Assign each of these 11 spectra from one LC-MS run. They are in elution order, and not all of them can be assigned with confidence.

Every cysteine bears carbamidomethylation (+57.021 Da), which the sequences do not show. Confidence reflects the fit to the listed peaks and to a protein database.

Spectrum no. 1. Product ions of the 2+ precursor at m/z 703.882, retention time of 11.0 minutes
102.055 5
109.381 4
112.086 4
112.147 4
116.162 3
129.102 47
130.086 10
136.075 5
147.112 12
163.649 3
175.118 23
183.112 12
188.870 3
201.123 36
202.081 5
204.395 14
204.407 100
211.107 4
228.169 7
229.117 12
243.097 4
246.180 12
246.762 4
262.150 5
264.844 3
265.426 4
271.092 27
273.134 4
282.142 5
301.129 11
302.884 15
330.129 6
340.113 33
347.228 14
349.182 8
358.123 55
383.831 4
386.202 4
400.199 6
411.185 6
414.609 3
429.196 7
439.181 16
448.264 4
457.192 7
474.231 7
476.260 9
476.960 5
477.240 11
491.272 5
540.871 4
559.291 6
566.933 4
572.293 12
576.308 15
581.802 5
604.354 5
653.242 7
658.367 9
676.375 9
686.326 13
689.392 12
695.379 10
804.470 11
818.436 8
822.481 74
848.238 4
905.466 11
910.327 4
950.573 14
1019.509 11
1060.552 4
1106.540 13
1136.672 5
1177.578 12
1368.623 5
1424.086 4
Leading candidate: [Delta:H(2)C(2)]-EDSVKPGAHLTVK
Confidence: 0.80
Could also be: none in contention
Precursor neutral mass: 1405.749 Da
Fragment ions: 147.112: y1, 246.180: y2, 347.228: y3, 822.481: y8, 950.573: y9, 1136.672: y11, 271.092: b2, 358.123: b3, 457.192: b4, 474.231: b9++, 129.102: y1-H2O, 130.086: y1-NH3, 228.169: y2-H2O, 804.470: y8-H2O, 340.113: b3-H2O, 439.181: b4-H2O, 572.293: b11-H2O++, 243.097: a2, 330.129: a3, 429.196: a4, 476.260: int. PGAHL, 102.055: immonium E

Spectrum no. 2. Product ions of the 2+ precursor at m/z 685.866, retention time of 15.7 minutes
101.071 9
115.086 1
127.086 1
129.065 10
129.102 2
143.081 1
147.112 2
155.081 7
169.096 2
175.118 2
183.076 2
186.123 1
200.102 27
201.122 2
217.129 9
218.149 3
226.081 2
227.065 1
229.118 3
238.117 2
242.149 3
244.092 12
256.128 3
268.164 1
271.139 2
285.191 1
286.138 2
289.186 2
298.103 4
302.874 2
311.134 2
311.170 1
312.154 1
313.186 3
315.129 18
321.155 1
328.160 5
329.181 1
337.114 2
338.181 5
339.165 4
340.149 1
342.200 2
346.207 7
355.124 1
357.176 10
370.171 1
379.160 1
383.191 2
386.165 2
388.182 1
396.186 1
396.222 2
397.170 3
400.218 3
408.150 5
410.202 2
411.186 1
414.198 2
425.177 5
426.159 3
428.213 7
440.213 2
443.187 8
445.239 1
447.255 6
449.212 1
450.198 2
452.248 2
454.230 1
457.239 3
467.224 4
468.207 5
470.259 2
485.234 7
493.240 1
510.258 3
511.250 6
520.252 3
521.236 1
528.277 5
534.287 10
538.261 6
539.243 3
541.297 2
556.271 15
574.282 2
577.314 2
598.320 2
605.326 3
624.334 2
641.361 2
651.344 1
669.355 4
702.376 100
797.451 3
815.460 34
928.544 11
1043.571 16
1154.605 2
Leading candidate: GAAQN[Deamidated]IIPASTGAAK
Confidence: 0.99
Could also be: none in contention
Modifications: deamidation on N5; Explained intensity: 75%; Precursor neutral mass: 1369.717 Da
Fragment ions: 147.112: y1, 218.149: y2, 289.186: y3, 346.207: y4, 447.255: y5, 534.287: y6, 605.326: y7, 702.376: y8, 815.460: y9, 928.544: y10, 1043.571: y11, 129.065: b2, 200.102: b3, 328.160: b4, 443.187: b5, 556.271: b6, 669.355: b7, 129.102: y1-H2O, 201.122: y2-NH3, 329.181: y4-NH3, 797.451: y9-H2O, 1154.605: y12-NH3, 577.314: y12-H2O++, 311.134: b4-NH3, 425.177: b5-H2O, 426.159: b5-NH3, 538.261: b6-H2O, 539.243: b6-NH3, 651.344: b7-H2O, 101.071: a2, 528.277: a6, 641.361: a7, 115.086: int. AA-CO, 143.081: int. AA, 169.096: int. PA, 229.118: int. N[Deamidated]I, 238.117: int. PAS-H2O, 244.092: int. QN[Deamidated], 256.128: int. PAS, 271.139: int. AAQ, 315.129: int. AQN[Deamidated], 342.200: int. N[Deamidated]II, 357.176: int. QN[Deamidated]I, 386.165: int. AAQN[Deamidated], 414.198: int. PASTG, 428.213: int. AQN[Deamidated]I, 470.259: int. QN[Deamidated]II, 485.234: int. PASTGA

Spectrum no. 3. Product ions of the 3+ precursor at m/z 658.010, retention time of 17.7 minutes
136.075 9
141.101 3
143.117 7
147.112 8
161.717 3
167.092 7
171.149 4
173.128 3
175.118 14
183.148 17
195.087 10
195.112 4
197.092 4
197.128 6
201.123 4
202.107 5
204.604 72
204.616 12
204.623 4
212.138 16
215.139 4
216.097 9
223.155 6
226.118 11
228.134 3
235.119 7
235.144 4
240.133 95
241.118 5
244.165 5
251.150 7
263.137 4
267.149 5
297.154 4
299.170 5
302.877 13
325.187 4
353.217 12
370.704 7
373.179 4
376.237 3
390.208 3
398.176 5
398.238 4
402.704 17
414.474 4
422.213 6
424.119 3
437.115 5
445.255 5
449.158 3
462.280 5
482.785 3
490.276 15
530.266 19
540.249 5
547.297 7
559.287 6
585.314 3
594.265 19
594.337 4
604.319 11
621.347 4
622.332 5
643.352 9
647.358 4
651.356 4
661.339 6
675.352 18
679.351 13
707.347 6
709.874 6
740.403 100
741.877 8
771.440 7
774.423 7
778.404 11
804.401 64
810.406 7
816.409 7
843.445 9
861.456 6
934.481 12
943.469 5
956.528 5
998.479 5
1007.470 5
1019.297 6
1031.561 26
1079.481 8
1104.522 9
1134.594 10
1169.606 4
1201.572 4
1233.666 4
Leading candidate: [Delta:H(2)C(2)]-VNIHGGAVSLGHPIGM[Oxidation]SGAR
Confidence: 0.85
Could also be: none in contention
Modifications: an acetaldehyde adduct on the N-terminus and oxidation on M16; Explained intensity: 63%; Precursor neutral mass: 1971.008 Da
Fragment ions: 175.118: y1, 390.208: y4, 594.265: y6, 707.347: y7, 804.401: y8, 402.704: y8++, 998.479: y10, 741.877: y16++, 810.406: y17++, 240.133: b2, 353.217: b3, 490.276: b4, 547.297: b5, 604.319: b6, 675.352: b7, 774.423: b8, 861.456: b9, 1031.561: b11, 373.179: y4-NH3, 643.352: y7-CH4SO, 740.403: y8-CH4SO, 370.704: y8-CH4SO++, 934.481: y10-CH4SO, 1134.594: y12-CH4SO, 1233.666: y13-CH4SO, 778.404: y17-CH4SO++, 530.266: b5-NH3, 843.445: b9-H2O, 956.528: b10-H2O, 709.874: b15-NH3++, 212.138: a2, 462.280: a4, 647.358: a7, 167.092: int. HG-CO, 173.128: int. SL-CO, 195.087: int. HG, 201.123: int. SL, 216.097: int. SGA, 223.155: int. IH-CO, 228.134: int. NI, 235.119: int. HP, 251.150: int. IH, 422.213: int. NIHG

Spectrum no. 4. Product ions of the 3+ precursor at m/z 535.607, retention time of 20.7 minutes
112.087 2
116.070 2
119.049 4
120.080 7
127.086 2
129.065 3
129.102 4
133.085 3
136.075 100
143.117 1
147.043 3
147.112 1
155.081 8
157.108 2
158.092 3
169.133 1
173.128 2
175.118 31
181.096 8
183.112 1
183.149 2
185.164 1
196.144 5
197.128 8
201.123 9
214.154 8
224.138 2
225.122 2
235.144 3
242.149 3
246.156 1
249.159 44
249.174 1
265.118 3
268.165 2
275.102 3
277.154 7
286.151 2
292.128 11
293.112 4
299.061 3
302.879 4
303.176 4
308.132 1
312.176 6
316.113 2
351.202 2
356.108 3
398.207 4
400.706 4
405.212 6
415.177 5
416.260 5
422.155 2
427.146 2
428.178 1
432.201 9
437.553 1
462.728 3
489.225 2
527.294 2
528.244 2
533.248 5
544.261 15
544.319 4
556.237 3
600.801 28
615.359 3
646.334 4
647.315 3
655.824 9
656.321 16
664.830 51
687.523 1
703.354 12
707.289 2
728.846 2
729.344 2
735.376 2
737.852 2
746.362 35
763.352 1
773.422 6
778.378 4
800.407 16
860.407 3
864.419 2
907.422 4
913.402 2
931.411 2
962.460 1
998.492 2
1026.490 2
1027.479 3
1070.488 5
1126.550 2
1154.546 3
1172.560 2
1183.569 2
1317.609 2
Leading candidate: IYQIYEGTAQIQR, carrying a sodium ion in place of a proton (+21.982 Da) at an undetermined site
Confidence: 0.90
Could also be: none in contention
Precursor neutral mass: 1603.799 Da
Fragment ions: 175.118: y1, 303.176: y2, 416.260: y3, 544.319: y4, 615.359: y5, 773.422: y7, 462.728: y8++, 544.261: y9++, 600.801: y10++, 664.830: y11++, 746.362: y12++, 277.154: b2, 405.212: b3, 157.108: y1-H2O, 158.092: y1-NH3, 286.151: y2-NH3, 527.294: y4-NH3, 907.422: y8-NH3, 1070.488: y9-NH3, 1183.569: y10-NH3, 655.824: y11-H2O++, 656.321: y11-NH3++, 737.852: y12-NH3++, 249.159: a2, 214.154: int. QI-CO, 242.149: int. QI, 292.128: int. YQ, 428.178: int. IYE[Cation:Na], 556.237: int. QIYE[Cation:Na], 112.087: immonium R-NH3, 136.075: immonium Y

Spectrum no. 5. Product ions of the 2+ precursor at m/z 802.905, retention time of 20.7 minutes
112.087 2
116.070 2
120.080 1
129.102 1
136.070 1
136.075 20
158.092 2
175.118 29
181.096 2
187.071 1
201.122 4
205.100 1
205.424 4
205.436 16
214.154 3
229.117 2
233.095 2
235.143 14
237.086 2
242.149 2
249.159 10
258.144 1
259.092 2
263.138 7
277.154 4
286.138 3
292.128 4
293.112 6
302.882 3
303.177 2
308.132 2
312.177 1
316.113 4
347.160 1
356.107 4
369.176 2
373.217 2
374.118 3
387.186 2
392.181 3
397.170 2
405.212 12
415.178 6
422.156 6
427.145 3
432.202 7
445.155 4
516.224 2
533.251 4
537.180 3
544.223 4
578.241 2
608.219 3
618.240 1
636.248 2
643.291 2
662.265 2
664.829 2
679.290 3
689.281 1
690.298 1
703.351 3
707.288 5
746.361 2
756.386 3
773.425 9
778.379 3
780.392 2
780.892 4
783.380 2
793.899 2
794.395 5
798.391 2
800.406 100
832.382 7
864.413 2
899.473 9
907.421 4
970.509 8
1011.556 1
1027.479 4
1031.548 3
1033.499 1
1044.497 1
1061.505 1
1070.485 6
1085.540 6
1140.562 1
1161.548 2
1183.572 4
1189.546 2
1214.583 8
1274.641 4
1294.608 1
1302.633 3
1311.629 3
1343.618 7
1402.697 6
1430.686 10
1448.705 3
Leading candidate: IYQIYEGTAQIQR with a sodium ion in place of a proton (+21.982 Da); the site is not settled
Confidence: 0.90
Could also be: none in contention
Precursor neutral mass: 1603.795 Da
Fragment ions: 175.118: y1, 303.177: y2, 773.425: y7, 664.829: y11++, 746.361: y12++, 277.154: b2, 405.212: b3, 832.382: b6, 1189.546: b10, 1302.633: b11, 1430.686: b12, 158.092: y1-NH3, 907.421: y8-NH3, 1070.485: y9-NH3, 1183.572: y10-NH3, 1311.629: y11-NH3, 249.159: a2, 1161.548: a10, 1274.641: a11, 1402.697: a12, 793.899: prec-H2O++, 794.395: prec-NH3++, 112.087: immonium R-NH3, 136.075: immonium Y

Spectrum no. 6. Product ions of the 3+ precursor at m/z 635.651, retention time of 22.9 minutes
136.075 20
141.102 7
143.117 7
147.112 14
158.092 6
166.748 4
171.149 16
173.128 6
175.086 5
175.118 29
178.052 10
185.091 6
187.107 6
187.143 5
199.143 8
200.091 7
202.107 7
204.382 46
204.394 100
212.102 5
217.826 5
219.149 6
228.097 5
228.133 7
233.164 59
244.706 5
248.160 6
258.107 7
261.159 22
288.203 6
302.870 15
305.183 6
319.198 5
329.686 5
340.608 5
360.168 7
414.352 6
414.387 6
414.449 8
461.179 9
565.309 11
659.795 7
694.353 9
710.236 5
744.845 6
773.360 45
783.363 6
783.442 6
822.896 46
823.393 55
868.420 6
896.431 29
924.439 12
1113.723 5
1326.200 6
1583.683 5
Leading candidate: IFVGGIKEDTEEYNLR plus a sodium ion in place of a proton (+21.982 Da), site not determined
Confidence: 0.90
Could also be: none in contention
Precursor neutral mass: 1903.931 Da
Fragment ions: 175.118: y1, 288.203: y2, 565.309: y4, 694.353: y5, 823.393: y6, 924.439: y7, 659.795: y10++, 744.845: y12++, 773.360: y13++, 822.896: y14++, 896.431: y15++, 261.159: b2, 158.092: y1-NH3, 233.164: a2, 228.133: int. NL, 136.075: immonium Y

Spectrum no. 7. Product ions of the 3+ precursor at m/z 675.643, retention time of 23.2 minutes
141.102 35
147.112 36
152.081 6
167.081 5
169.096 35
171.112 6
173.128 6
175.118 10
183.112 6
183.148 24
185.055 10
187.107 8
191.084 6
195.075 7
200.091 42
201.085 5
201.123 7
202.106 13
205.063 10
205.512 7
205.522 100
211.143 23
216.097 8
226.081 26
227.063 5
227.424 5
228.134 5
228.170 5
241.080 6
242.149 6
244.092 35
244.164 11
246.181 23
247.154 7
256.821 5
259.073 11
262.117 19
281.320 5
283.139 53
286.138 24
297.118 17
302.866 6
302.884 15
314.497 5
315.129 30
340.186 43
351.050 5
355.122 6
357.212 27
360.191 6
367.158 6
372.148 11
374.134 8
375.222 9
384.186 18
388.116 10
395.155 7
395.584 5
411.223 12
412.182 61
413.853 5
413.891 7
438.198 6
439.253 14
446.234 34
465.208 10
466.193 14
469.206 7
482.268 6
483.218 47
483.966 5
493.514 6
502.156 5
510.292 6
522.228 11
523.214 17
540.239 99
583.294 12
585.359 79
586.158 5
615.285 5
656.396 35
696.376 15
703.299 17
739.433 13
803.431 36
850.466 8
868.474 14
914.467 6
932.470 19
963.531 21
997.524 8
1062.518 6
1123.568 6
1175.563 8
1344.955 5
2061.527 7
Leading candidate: [Delta:H(2)C(2)]-AANEAGYFNEEM[Oxidation]APIEVK
Confidence: 0.90
Could also be: none in contention
Modifications: an acetaldehyde adduct on the N-terminus and oxidation on M12; Explained intensity: 63%; Precursor neutral mass: 2023.907 Da
Fragment ions: 147.112: y1, 246.181: y2, 375.222: y3, 585.359: y5, 656.396: y6, 803.431: y7, 932.470: y8, 1175.563: y10, 169.096: b2, 283.139: b3, 412.182: b4, 483.218: b5, 540.239: b6, 703.299: b7, 228.170: y2-H2O, 357.212: y3-H2O, 739.433: y7-CH4SO, 868.474: y8-CH4SO, 914.467: y8-H2O, 395.155: b4-NH3, 465.208: b5-H2O, 466.193: b5-NH3, 522.228: b6-H2O, 523.214: b6-NH3, 141.102: a2, 384.186: a4, 183.148: int. PI-CO, 201.085: int. EA, 211.143: int. PI, 216.097: int. NE-CO, 226.081: int. NE-H2O, 244.092: int. NE, 262.117: int. FN, 297.118: int. ANE-H2O, 315.129: int. ANE, 340.186: int. PIE, 372.148: int. NEAG, 411.223: int. APIE, 439.253: int. PIEV

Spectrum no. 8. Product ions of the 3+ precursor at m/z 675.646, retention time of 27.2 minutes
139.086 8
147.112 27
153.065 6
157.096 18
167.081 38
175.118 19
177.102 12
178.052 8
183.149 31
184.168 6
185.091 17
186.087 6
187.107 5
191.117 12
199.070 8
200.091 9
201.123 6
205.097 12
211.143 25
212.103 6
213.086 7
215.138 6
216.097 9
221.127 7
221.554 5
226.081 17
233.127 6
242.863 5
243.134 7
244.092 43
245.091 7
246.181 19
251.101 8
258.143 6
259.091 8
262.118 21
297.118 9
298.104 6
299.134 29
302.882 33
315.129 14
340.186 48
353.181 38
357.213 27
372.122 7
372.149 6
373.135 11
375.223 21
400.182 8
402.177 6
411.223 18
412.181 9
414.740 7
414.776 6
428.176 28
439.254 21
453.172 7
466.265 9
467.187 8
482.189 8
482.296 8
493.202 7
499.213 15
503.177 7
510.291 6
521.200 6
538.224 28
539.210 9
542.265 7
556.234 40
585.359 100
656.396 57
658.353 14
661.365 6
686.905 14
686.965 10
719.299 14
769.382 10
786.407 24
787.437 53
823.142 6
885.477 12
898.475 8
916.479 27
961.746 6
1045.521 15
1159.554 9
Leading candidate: [Acetyl]-AANEAGYFNEEMAPIEVK
Confidence: 0.90
Could also be: none in contention
Modifications: acetylation on the N-terminus; Explained intensity: 67%; Precursor neutral mass: 2023.916 Da
Fragment ions: 147.112: y1, 246.181: y2, 375.223: y3, 585.359: y5, 656.396: y6, 787.437: y7, 916.479: y8, 1045.521: y9, 1159.554: y10, 185.091: b2, 299.134: b3, 428.176: b4, 499.213: b5, 556.234: b6, 719.299: b7, 357.213: y3-H2O, 898.475: y8-H2O, 167.081: b2-H2O, 482.189: b5-NH3, 538.224: b6-H2O, 539.210: b6-NH3, 157.096: a2, 400.182: a4, 183.149: int. PI-CO, 186.087: int. AN, 211.143: int. PI, 215.138: int. IE-CO, 216.097: int. NE-CO, 226.081: int. NE-H2O, 243.134: int. IE, 244.092: int. NE, 259.091: int. EE, 262.118: int. FN, 297.118: int. ANE-H2O, 315.129: int. ANE, 340.186: int. PIE, 372.149: int. NEAG, 373.135: int. NEE, 411.223: int. APIE, 439.254: int. PIEV

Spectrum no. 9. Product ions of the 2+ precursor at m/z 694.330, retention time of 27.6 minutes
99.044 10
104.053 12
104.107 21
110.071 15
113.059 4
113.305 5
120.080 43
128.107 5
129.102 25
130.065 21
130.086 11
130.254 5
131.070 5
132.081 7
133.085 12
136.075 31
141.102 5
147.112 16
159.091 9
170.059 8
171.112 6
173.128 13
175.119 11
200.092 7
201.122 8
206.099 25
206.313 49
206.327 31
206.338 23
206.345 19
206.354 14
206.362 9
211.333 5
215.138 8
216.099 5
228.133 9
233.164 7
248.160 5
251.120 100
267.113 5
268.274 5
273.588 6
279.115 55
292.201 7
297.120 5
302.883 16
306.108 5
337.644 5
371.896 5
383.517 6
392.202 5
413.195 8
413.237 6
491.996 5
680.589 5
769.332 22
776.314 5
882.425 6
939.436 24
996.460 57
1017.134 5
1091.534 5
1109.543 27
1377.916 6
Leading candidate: MFIGGLSW[Dioxidation]DTTK
Confidence: 0.85
Could also be: none in contention
Modifications: dioxidation on W8; Explained intensity: 50%; Precursor neutral mass: 1386.645 Da
Fragment ions: 147.112: y1, 248.160: y2, 769.332: y6, 882.425: y7, 939.436: y8, 996.460: y9, 1109.543: y10, 279.115: b2, 392.202: b3, 129.102: y1-H2O, 130.086: y1-NH3, 1091.534: y10-H2O, 251.120: a2, 171.112: int. IG, 173.128: int. LS-CO, 201.122: int. LS, 228.133: int. IGG, 306.108: int. SW[Dioxidation], 104.053: immonium M, 120.080: immonium F, 159.091: immonium W

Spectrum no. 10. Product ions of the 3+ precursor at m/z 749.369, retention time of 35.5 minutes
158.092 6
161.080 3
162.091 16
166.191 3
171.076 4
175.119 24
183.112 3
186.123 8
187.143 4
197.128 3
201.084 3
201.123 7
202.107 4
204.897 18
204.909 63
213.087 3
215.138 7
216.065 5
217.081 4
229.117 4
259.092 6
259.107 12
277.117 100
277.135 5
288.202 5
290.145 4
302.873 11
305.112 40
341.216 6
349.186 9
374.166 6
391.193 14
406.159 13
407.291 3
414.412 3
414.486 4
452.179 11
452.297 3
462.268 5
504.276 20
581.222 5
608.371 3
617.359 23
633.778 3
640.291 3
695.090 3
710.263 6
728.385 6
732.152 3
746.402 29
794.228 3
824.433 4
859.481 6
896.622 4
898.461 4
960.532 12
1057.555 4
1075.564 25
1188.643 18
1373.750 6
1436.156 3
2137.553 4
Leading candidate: [Delta:H(2)C(2)]-DYFEEYGKIDTIEIITDR
Confidence: 0.90
Could also be: none in contention
Modifications: an acetaldehyde adduct on the N-terminus; Explained intensity: 68%; Precursor neutral mass: 2245.085 Da
Fragment ions: 175.119: y1, 290.145: y2, 391.193: y3, 504.276: y4, 617.359: y5, 746.402: y6, 859.481: y7, 960.532: y8, 1075.564: y9, 1188.643: y10, 1373.750: y12, 305.112: b2, 452.179: b3, 581.222: b4, 710.263: b5, 158.092: y1-NH3, 374.166: y3-NH3, 728.385: y6-H2O, 1057.555: y9-H2O, 824.433: y14-H2O++, 277.117: a2, 186.123: int. GK, 187.143: int. TI-CO, 197.128: int. TI-H2O, 201.123: int. ID-CO, 215.138: int. TI, 217.081: int. DT, 229.117: int. ID, 259.092: int. EE, 349.186: int. YGK, 406.159: int. FEE, 462.268: int. YGKI

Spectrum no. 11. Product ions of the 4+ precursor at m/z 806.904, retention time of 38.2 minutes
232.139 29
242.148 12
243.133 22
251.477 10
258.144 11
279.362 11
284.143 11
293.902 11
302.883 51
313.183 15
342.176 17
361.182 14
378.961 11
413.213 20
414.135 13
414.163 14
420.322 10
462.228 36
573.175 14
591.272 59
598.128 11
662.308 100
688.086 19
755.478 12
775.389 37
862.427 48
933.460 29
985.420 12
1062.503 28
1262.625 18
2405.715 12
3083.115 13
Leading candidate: TVNSLEIELQAQQSM[Oxidation]RDALDSTLAETEGR selected as M+3
Confidence: 0.80
Could also be: none in contention
Precursor neutral mass: 3223.587 Da (M+3 peak)
Fragment ions: 232.139: y2, 361.182: y3, 462.228: y4, 591.272: y5, 662.308: y6, 775.389: y7, 1262.625: y12, 242.148: int. LQ, 243.133: int. LE, 313.183: int. LQA

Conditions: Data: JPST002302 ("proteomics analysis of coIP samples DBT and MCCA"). Material from Mus musculus was analysed. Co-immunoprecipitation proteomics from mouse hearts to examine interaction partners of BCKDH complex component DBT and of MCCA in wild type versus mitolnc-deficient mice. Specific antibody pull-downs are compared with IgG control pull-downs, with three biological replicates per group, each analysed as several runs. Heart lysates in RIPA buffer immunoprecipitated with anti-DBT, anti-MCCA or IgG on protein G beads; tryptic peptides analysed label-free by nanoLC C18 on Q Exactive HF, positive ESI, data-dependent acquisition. Recorded for this sample: genotype: wild type; treatment: IgG control pull-down. The peptides result from digestion with trypsin. Fragmentation type: HCD.